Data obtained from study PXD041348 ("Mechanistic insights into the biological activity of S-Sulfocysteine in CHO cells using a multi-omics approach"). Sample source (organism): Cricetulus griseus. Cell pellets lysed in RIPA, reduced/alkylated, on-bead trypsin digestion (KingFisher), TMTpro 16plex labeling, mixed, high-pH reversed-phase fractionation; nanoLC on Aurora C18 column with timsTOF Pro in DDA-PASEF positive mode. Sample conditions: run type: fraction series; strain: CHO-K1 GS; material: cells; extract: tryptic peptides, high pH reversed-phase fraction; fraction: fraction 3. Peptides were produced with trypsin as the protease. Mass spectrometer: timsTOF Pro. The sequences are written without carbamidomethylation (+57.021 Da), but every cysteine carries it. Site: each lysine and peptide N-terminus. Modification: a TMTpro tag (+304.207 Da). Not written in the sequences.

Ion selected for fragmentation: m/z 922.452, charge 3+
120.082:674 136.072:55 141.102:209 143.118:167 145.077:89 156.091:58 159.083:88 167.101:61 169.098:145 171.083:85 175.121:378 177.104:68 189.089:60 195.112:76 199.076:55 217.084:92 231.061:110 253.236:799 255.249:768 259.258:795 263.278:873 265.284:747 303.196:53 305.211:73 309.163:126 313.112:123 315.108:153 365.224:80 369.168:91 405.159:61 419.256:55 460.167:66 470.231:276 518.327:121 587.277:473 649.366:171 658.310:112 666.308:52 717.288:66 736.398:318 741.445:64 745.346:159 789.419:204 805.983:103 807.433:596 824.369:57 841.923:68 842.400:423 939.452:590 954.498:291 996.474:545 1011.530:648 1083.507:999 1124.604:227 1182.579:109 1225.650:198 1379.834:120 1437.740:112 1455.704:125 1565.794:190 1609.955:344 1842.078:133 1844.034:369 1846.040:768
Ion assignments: [(120.08, "F immonium"), (141.10, "int AP-CO"), (169.10, "int AP"), (175.12, "y1"), (195.11, "int PP"), (217.08, "int TD"), (231.06, "int DD"), (419.26, "b1"), (460.17, "int TDDQ"), (470.23, "y9(2+)"), (518.33, "b2"), (587.28, "y5"), (649.37, "b3"), (658.31, "y6"), (736.40, "b4"), (745.35, "y7"), (789.42, "b5-H2O"), (807.43, "b5"), (842.40, "y8"), (939.45, "y9"), (954.50, "b6"), (996.47, "y10"), (1011.53, "b7"), (1083.51, "y11"), (1124.60, "b8"), (1182.58, "y12"), (1225.65, "b9"), (1455.70, "b11")]
Proposed sequence: NVMSAFGLTDDQVSGPPSAPAEDR - near certain, 99%
PTMs: only the fixed ones
Calculated monoisotopic mass: 2764.3299 Da
Matched intensity: 51%
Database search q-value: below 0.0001
Residues the ladder does not order: P20-D23